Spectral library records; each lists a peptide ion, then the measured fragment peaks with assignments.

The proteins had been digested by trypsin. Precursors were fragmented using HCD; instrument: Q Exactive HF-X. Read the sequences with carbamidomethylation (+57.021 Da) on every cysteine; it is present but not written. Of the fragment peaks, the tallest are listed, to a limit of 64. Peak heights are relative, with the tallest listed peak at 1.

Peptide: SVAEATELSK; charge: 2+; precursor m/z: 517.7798
102.057 : 0.266 (imm E), 120.083 : 0.089, 129.068 : 0.061, 129.104 : 0.585 (y1-H2O), 130.052 : 0.073
130.088 : 0.297 (y1-NH3), 136.078 : 0.276, 140.084 : 0.058, 141.068 : 0.056, 147.115 : 0.583 (y1)
157.100 : 0.084, 157.136 : 0.119, 159.115 : 1.000 (a2), 168.079 : 0.229, 169.063 : 0.169
173.094 : 0.067, 175.122 : 0.077, 187.111 : 0.334 (b2), 199.074 : 0.082, 199.111 : 0.052
200.143 : 0.075, 201.090 : 0.088, 209.095 : 0.061, 218.153 : 0.506, 221.099 : 0.099
227.106 : 0.178, 234.149 : 0.055 (y2), 249.094 : 0.117, 257.164 : 0.056, 258.148 : 0.077 (b3)
293.117 : 0.064, 294.186 : 0.118, 297.124 : 0.233, 298.108 : 0.053, 329.186 : 0.104
347.196 : 0.080, 357.255 : 0.066, 358.258 : 0.103, 359.260 : 0.216, 368.685 : 0.325
381.219 : 0.281, 435.709 : 0.113, 477.228 : 0.083, 486.233 : 0.079, 492.254 : 0.126
509.277 : 0.130, 510.264 : 0.193, 523.222 : 0.106, 524.223 : 0.126, 577.327 : 0.065 (y5)
639.308 : 0.107, 648.367 : 0.200 (y6), 672.345 : 0.261, 687.287 : 0.122, 736.362 : 0.251
777.415 : 0.150 (y7), 787.371 : 0.409, 788.350 : 0.077, 815.332 : 0.059, 816.335 : 0.247
848.448 : 0.521 (y8), 887.373 : 0.093, 888.419 : 0.149, 898.407 : 0.209
How sure: 0.99

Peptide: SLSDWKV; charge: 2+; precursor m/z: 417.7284
104.055 : 0.036, 118.088 : 0.021 (y1), 120.083 : 0.038, 128.109 : 0.027, 129.104 : 0.227
135.070 : 0.011, 136.077 : 0.017, 147.115 : 0.028, 158.095 : 0.014, 159.094 : 0.184 (imm W)
169.136 : 0.020, 170.063 : 0.018, 172.119 : 0.020, 173.131 : 1.000 (a2), 175.122 : 0.126
185.168 : 0.022, 187.090 : 0.016, 197.131 : 0.024, 200.142 : 0.011, 201.126 : 0.158 (b2)
203.069 : 0.010 (int SD), 217.036 : 0.014, 217.140 : 0.039, 229.159 : 0.015 (y2-NH3), 233.132 : 0.023
243.138 : 0.017, 246.185 : 0.142 (y2), 251.580 : 0.033, 261.128 : 0.011, 261.161 : 0.011
270.114 : 0.020, 287.140 : 0.011, 288.207 : 0.036, 298.160 : 0.086, 300.946 : 0.020
315.186 : 0.113 (int WK), 321.162 : 0.015, 333.197 : 0.011, 371.142 : 0.018 (int SDW-H2O), 389.151 : 0.056 (int SDW)
400.225 : 0.018, 400.314 : 0.026, 401.292 : 0.027, 408.724 : 0.013 (p-H2O++), 429.253 : 0.016
432.267 : 0.114 (y3), 467.284 : 0.011, 467.785 : 0.017, 502.154 : 0.019, 517.252 : 0.014 (int SDWK)
529.350 : 0.020, 535.260 : 0.013, 547.298 : 0.021 (y4), 616.322 : 0.024 (y5-H2O), 634.329 : 0.227 (y5)
738.430 : 0.015
How sure: 0.98

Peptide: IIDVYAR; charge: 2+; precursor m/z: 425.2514
102.057 : 0.033, 103.056 : 0.023, 118.034 : 0.086, 120.083 : 1.000, 129.068 : 0.037
136.064 : 0.342, 136.077 : 0.044 (imm Y), 141.068 : 0.038, 143.120 : 0.017, 158.094 : 0.033 (y1-NH3)
170.121 : 0.018, 175.122 : 0.268 (y1), 197.132 : 0.359, 199.183 : 0.285 (a2), 215.105 : 0.013
215.142 : 0.525, 216.083 : 0.044, 217.102 : 0.036, 225.127 : 0.080, 227.179 : 0.045 (b2)
229.135 : 0.021 (y2-NH3), 233.168 : 0.029, 235.111 : 0.072, 243.137 : 0.075, 257.165 : 0.032
263.106 : 0.137, 274.191 : 0.124, 295.163 : 0.017, 300.142 : 0.024, 300.918 : 0.025
300.961 : 0.016, 304.168 : 0.104, 311.531 : 0.030, 318.152 : 0.035, 328.203 : 0.023
334.043 : 0.049, 334.143 : 0.040, 342.208 : 0.019 (b3), 345.229 : 0.547, 372.197 : 0.025
378.172 : 0.016, 392.197 : 0.029 (y3-NH3), 409.226 : 0.044 (y3), 410.033 : 0.044, 422.079 : 0.102
441.219 : 0.022, 442.250 : 0.039, 443.230 : 0.023, 452.000 : 0.023, 460.258 : 0.726
470.243 : 0.016, 487.225 : 0.039, 508.296 : 0.128 (y4), 518.100 : 0.035, 520.057 : 0.024
524.273 : 0.014, 531.968 : 0.040, 549.979 : 0.014, 589.315 : 0.031, 590.305 : 0.019
607.329 : 0.657, 623.324 : 0.473 (y5), 720.416 : 0.028, 736.410 : 0.108 (y6)
How sure: 0.98

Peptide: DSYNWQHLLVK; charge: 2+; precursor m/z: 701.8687
110.073 : 0.061 (imm H), 120.083 : 0.113, 129.104 : 0.312 (y1-H2O), 130.088 : 0.269 (y1-NH3), 136.078 : 1.000 (imm Y)
147.115 : 0.551 (y1), 159.094 : 0.067 (imm W), 175.074 : 0.124 (a2), 175.090 : 0.055, 175.122 : 0.045
185.167 : 0.067 (int LV-CO), 187.147 : 0.043, 199.184 : 0.124 (int LL-CO), 201.127 : 0.049, 203.069 : 0.130 (b2)
213.163 : 0.047 (int LV), 217.140 : 0.075, 223.111 : 0.056, 227.179 : 0.099 (int LL), 228.176 : 0.046 (y2-H2O)
240.138 : 0.075, 246.185 : 0.363 (y2), 251.155 : 0.060 (int HL), 258.149 : 0.073, 278.118 : 0.161 (int YN)
330.153 : 0.085, 337.177 : 0.052, 343.239 : 0.052, 348.124 : 0.193 (b3-H2O), 359.271 : 0.173 (y3)
366.133 : 0.071 (b3), 415.242 : 0.065, 443.239 : 0.135, 463.310 : 0.051 (int HLLV), 472.356 : 0.135 (y4)
480.180 : 0.088 (b4), 519.307 : 0.091 (y8++), 556.333 : 0.053, 565.295 : 0.063 (int WQHL), 591.374 : 0.043
592.327 : 0.041 (y9-NH3++), 600.839 : 0.111 (y9++), 609.418 : 0.220 (y5), 644.352 : 0.049 (y10++), 666.256 : 0.052 (b5)
679.343 : 0.054, 684.344 : 0.107, 685.338 : 0.073, 693.360 : 0.133 (p-NH3++), 693.858 : 0.135 (p-NH3++ isotope)
720.453 : 0.074 (y6-NH3), 737.478 : 0.166 (y6), 777.453 : 0.051, 792.425 : 0.056, 868.980 : 0.059
923.560 : 0.215 (y7), 931.377 : 0.074 (b7), 1020.574 : 0.046 (y8-NH3), 1027.444 : 0.043 (b8-NH3), 1037.603 : 0.203 (y8)
1044.470 : 0.116 (b8), 1157.555 : 0.117 (b9), 1176.615 : 0.048, 1256.612 : 0.050
How sure: 0.99